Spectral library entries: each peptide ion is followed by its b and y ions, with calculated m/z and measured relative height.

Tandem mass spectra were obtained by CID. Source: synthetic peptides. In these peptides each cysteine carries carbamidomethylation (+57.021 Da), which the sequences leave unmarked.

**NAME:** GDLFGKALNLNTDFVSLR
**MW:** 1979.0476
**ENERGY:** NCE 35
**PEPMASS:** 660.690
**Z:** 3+
286.140/0.267 [b(3)]
288.203/0.100 [y(2)]
375.235/0.600 [y(3)]
419.227/0.067 [y(7) 2+]
433.208/0.267 [b(4)]
458.748/0.100 [b(9) 2+]
474.303/0.567 [y(4)]
476.248/0.167 [y(8) 2+]
490.230/0.067 [b(5)]
515.290/0.467 [b(10) 2+]
532.790/0.300 [y(9) 2+]
572.311/0.367 [b(11) 2+]
589.812/0.267 [y(10) 2+]
618.325/0.133 [b(6)]
621.372/0.600 [y(5)]
622.835/0.533 [b(12) 2+]
646.354/0.133 [y(11) 2+]
680.349/0.267 [b(13) 2+]
681.872/0.067 [y(12) 2+]
689.362/0.100 [b(7)]
736.399/0.833 [y(6)]
745.920/0.333 [y(13) 2+]
753.883/0.267 [b(14) 2+]
774.431/1.000 [y(14) 2+]
802.446/0.567 [b(8)]
803.417/0.633 [b(15) 2+]
837.446/0.600 [y(7)]
846.933/0.167 [b(16) 2+]
847.965/0.967 [y(15) 2+]
903.475/0.067 [b(17) 2+]
904.507/0.133 [y(16) 2+]
916.489/0.467 [b(9)]
951.489/0.533 [y(8)]
1029.573/0.233 [b(10)]
1143.616/0.100 [b(11)]

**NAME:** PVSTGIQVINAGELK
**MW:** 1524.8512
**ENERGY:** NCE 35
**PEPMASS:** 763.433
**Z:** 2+
260.197/0.079 [y(2)]
284.160/0.118 [b(3)]
372.716/0.026 [y(7) 2+]
385.208/0.066 [b(4)]
389.239/0.066 [y(3)]
422.250/0.026 [y(8) 2+]
442.230/0.079 [b(5)]
446.261/0.132 [y(4)]
486.280/0.026 [y(9) 2+]
517.298/0.171 [y(5)]
542.822/0.039 [y(10) 2+]
555.314/0.303 [b(6)]
571.332/0.053 [y(11) 2+]
621.856/0.066 [y(12) 2+]
631.341/0.500 [y(6)]
665.372/0.329 [y(13) 2+]
683.372/0.276 [b(7)]
714.906/0.158 [y(14) 2+]
744.425/0.776 [y(7)]
782.441/0.184 [b(8)]
843.493/0.540 [y(8)]
895.525/0.276 [b(9)]
971.552/1.000 [y(9)]
1009.568/0.105 [b(10)]
1080.605/0.132 [b(11)]
1084.636/0.316 [y(10)]
1137.626/0.053 [b(12)]
1141.658/0.355 [y(11)]
1242.705/0.250 [y(12)]
1266.669/0.118 [b(13)]
1329.737/0.553 [y(13)]
1379.753/0.066 [b(14)]
1428.806/0.026 [y(14)]

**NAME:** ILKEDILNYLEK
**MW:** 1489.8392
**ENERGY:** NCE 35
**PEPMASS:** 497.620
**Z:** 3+
147.113/0.010 [y(1)]
227.175/0.100 [b(2)]
242.660/0.020 [b(4) 2+]
276.155/0.060 [y(2)]
300.174/0.050 [b(5) 2+]
333.676/0.110 [y(5) 2+]
355.270/0.020 [b(3)]
356.716/0.160 [b(6) 2+]
389.239/0.150 [y(3)]
390.219/0.300 [y(6) 2+]
413.258/0.250 [b(7) 2+]
446.761/0.030 [y(7) 2+]
470.279/0.090 [b(8) 2+]
484.313/0.010 [b(4)]
552.303/0.350 [y(4)]
568.795/0.010 [y(9) 2+]
599.340/0.190 [b(5)]
608.353/0.030 [b(10) 2+]
632.843/0.470 [y(10) 2+]
666.346/1.000 [y(5)]
672.874/0.060 [b(11) 2+]
689.385/0.530 [y(11) 2+]
712.424/0.640 [b(6)]
779.430/0.300 [y(6)]
825.508/0.090 [b(7)]
892.514/0.010 [y(7)]
939.551/0.020 [b(8)]
1102.614/0.010 [b(9)]

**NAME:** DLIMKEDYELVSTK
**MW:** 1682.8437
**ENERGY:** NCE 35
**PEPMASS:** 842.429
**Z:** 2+
248.160/0.020 [y(2)]
335.193/0.360 [y(3)]
342.202/0.290 [b(3)]
420.229/0.010 [y(7) 2+]
423.207/0.010 [b(7) 2+]
434.261/0.130 [y(4)]
473.243/0.090 [b(4)]
504.739/0.030 [b(8) 2+]
542.264/0.030 [y(9) 2+]
547.345/0.210 [y(5)]
569.260/0.040 [b(9) 2+]
601.338/0.050 [b(5)]
606.311/0.340 [y(10) 2+]
625.802/0.050 [b(10) 2+]
671.832/0.390 [y(11) 2+]
675.336/0.030 [b(11) 2+]
676.388/0.130 [y(6)]
718.853/0.050 [b(12) 2+]
728.374/0.310 [y(12) 2+]
730.380/0.220 [b(6)]
769.376/0.040 [b(13) 2+]
784.916/0.390 [y(13) 2+]
845.407/0.020 [b(7)]
954.478/0.340 [y(8)]
1008.471/0.110 [b(8)]
1083.520/1.000 [y(9)]
1137.513/0.120 [b(9)]
1211.615/0.530 [y(10)]
1250.597/0.110 [b(10)]
1342.656/0.400 [y(11)]
1349.666/0.160 [b(11)]
1436.698/0.040 [b(12)]
1455.740/0.050 [y(12)]
1537.745/0.040 [b(13)]